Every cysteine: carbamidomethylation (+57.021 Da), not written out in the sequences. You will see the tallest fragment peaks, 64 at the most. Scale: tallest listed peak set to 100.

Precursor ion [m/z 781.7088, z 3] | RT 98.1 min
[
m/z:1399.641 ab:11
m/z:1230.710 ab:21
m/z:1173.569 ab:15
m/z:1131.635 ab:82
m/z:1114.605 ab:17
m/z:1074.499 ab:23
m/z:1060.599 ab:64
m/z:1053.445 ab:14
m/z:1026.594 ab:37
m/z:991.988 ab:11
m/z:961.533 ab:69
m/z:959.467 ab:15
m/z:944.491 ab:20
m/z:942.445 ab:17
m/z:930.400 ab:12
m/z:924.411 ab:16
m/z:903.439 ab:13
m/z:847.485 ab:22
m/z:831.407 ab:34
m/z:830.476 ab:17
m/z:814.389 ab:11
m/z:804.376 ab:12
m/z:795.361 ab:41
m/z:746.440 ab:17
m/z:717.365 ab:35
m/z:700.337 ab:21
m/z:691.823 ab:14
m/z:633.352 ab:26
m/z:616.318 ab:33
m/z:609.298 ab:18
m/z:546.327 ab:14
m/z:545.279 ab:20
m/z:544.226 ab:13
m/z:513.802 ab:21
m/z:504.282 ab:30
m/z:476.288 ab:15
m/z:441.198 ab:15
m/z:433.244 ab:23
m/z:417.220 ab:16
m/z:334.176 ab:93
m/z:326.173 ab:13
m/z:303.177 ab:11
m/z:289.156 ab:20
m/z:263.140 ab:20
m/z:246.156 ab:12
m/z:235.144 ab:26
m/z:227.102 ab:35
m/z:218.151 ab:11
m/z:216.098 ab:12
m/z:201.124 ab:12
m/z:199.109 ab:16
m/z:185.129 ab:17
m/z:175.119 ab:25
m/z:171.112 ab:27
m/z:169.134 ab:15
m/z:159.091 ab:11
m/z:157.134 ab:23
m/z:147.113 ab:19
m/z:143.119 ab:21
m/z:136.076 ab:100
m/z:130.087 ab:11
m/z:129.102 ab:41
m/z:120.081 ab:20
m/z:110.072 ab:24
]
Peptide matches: {"ALEDDISSLPEVDQNTAQNGAR": "99%"}
Molecular formula: C95H155N29O40; Precursor mass error: +2.5 ppm; Bonds covered: 14 of 21; From protein: Translocating chain-associated membrane protein (DPMN_069800, A0A9D3YZT4); Protein positions: 345-366; Residues the ladder does not order: A1-L2, E3-D5, I6-L9, P10-E11
Interpreted peaks: y1 at 175.12, y2 at 246.16, y3 at 303.18, y4 at 417.22, y5 at 545.28, y6 at 616.32, y7 at 717.37, y8 at 831.41, y9 at 959.47, y10 at 1074.50, y11 at 1173.57, y13 at 1399.64, y13(2+) at 700.34, b2 at 185.13, b5 at 544.23, y8-NH3 at 814.39, y9-NH3 at 942.45, y13-NH3(2+) at 691.82, a2 at 157.13, internal PEV at 326.17, internal PEVD at 441.20
Looks chimeric with: AVYVAVNTLSNTLAK (2+, m/z 782.44): y1 at 147.11, b2 at 171.11, y2 at 218.15, b3 at 334.18, b4 at 433.24, b5 at 504.28, y5 at 546.33, y6 at 633.35, y7 at 746.44, y8 at 847.49, y9 at 961.53, y10 at 1060.60, y11 at 1131.64, y12 at 1230.71

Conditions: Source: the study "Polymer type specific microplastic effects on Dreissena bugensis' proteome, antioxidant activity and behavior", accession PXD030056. Sample source (organism): Dreissena rostriformis bugensis. Recorded for this sample: material: digestive gland. Proteolytic enzyme: trypsin. The instrument was Q Exactive HF-X.